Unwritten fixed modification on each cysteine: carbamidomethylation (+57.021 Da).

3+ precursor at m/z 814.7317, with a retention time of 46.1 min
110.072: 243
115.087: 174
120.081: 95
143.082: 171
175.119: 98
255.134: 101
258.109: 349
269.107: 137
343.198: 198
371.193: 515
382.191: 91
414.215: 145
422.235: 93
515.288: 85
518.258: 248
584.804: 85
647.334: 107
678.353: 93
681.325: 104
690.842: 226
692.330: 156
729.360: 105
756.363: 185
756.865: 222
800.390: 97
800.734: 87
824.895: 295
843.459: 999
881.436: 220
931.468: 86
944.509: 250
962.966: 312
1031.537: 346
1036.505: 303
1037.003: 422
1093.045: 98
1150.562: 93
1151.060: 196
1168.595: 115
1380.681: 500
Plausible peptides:
- [Carbamyl]-VDLFYLHMPDHSTPVEETLR (confidence 0.99)
Modifications: carbamylation on the N-terminus
Formula: C109H164N28O34S
Theoretical neutral mass: 2441.1685 Da
Mass error: +1.9 ppm
Intensity explained: 88%
Bonds covered: 14 of 19
From protein: Aldo-keto reductase family 7 member A3 (AKR7A3, O95154)
Location: 107-126
Residues the ladder does not order: P9-D10, P14-V15, E16-L19
Fragment annotation:
imm. H 110.072
a1+ 115.087
imm. F 120.081
b1+ 143.082
y1+ 175.119
b2+ 258.109
HM internal 269.107
a3+ 343.198
b3+ 371.193
LHM internal 382.191
YLH internal 414.215
y7++ 422.235
b4+ 518.258
y10++ 584.804
y5+ 647.334
b5+ 681.325
y12++ 690.842
y13++ 756.363
y13++ 13C 756.865
y14++ 824.895
y7+ 843.459
y15++ 881.436
b7+ 931.468
y8+ 944.509
y9+ 1031.537
y17++ 1036.505
y17++ 13C 1037.003
y18++ 1093.045
y19++ 1150.562
y19++ 13C 1151.060
y10+ 1168.595
y12+ 1380.681

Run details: The analysed material came from Homo sapiens. Digestion: trypsin. For these spectra the fragmentation method was HCD.